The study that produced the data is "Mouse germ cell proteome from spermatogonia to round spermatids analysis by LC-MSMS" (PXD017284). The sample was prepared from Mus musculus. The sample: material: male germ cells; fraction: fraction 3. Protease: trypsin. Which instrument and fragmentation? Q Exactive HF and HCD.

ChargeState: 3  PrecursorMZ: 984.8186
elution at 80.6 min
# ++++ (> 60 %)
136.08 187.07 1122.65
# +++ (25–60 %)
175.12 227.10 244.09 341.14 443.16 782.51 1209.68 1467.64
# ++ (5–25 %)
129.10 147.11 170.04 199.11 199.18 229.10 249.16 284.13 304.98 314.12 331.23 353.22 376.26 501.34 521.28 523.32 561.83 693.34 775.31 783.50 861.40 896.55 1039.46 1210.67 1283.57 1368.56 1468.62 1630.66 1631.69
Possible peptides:
  C(+39.99)IGEGQFGDVHQGVYLSPENPALAVAIK, 40%
Peak annotations: {"147.11": "y1", "331.23": "y3", "501.34": "y5", "782.51": "y8", "896.55": "y9", "1122.65": "y11", "561.83": "y11²⁺", "1209.68": "y12", "314.12": "b3", "443.16": "b4", "775.31": "b7", "1368.56": "b13", "1467.64": "b14", "129.10": "y1-H2O", "229.10": "a2", "187.07": "int. GE", "199.11": "int. PE-CO", "227.10": "int. PE", "244.09": "int. EN", "341.14": "int. PEN", "353.22": "int. PALA", "523.32": "int. PALAVA", "136.08": "imm. Y"}